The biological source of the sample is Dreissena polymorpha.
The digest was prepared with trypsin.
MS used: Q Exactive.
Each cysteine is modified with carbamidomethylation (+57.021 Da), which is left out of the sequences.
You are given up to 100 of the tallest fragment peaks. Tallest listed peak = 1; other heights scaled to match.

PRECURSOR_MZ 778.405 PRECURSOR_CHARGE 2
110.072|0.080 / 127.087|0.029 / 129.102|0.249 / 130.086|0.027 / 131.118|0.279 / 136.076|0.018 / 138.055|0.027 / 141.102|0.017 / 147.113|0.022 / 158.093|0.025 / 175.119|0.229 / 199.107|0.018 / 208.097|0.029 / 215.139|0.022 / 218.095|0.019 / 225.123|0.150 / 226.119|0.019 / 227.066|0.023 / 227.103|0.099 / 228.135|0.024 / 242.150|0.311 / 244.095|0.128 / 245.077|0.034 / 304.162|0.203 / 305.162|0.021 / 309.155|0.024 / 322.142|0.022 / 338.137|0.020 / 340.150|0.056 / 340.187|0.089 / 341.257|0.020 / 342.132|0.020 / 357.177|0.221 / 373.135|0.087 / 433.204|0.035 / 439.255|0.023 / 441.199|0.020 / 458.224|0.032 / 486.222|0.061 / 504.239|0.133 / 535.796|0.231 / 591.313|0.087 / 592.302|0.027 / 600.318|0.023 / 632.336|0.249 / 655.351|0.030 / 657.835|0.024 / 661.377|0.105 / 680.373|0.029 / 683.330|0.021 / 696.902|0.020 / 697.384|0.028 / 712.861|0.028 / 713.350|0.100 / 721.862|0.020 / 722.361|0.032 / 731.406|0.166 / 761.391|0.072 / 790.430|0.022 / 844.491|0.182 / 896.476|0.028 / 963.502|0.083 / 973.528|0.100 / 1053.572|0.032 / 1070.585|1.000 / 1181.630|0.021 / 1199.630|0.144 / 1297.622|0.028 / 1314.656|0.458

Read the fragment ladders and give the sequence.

The precursor, m/z 778.405 with charge state 2+, has neutral mass 1554.795 Da.

Series: y; read from: C-terminus; start: water plus a proton (19.018):
y1 175.119: +156.101 = R
y2 304.162: +129.043 = E
y3 433.204: +129.042 = E
y4 504.239: +71.035 = A
y5 632.336: +128.097 = K
y6 731.406: +99.070 = V
y7 844.491: +113.085 = L/I
y8 973.528: +129.037 = E
y9 1070.585: +97.057 = P
y10 1199.630: +129.045 = E
y11 1314.656: +115.026 = D
Subtract the last y ion from the whole peptide (MH+): 241.15 = a gap that could be L/I + Q

b series (read from the N-terminus; start 1.007, a proton):
b2 242.150: +241.143 = a gap that could be L/I + Q
b3 357.177: +115.027 = D
b4 486.222: +129.045 = E

These singly charged ions give only part of the sequence: <241.143>DEPELVKAEER. Leu and Ile weigh the same, so both are written L.

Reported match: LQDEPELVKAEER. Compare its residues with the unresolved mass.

LQ accounts for the 241.143 gap (calc. 241.143).
Total: 1554.789 Da calculated, 1554.795 Da from the precursor.

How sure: high
Fragment annotation: 158.093 = y1-NH3 | 175.119 = y1 | 199.107 = internal EP-CO | 225.123 = b2-NH3 | 227.066 = internal DE-H2O | 227.103 = internal EP | 242.150 = b2 | 244.095 = internal QD | 245.077 = internal DE | 304.162 = y2 | 340.150 = b3-NH3 | 340.187 = internal PEL | 341.257 = internal LVK | 342.132 = internal DEP | 357.177 = b3 | 373.135 = internal QDE | 433.204 = y3 | 439.255 = internal PELV | 458.224 = a4 | 486.222 = b4 | 504.239 = y4 | 535.796 = y9 2+ | 591.313 = y10-H2O 2+ | 600.318 = y10 2+ | 632.336 = y5 | 657.835 = y11 2+ | 712.861 = y12-H2O 2+ | 713.350 = y12-NH3 2+ | 721.862 = y12 2+ | 722.361 = y12 2+ isotope | 731.406 = y6 | 844.491 = y7 | 973.528 = y8 | 1070.585 = y9 | 1181.630 = y10-H2O | 1199.630 = y10 | 1297.622 = y11-NH3 | 1314.656 = y11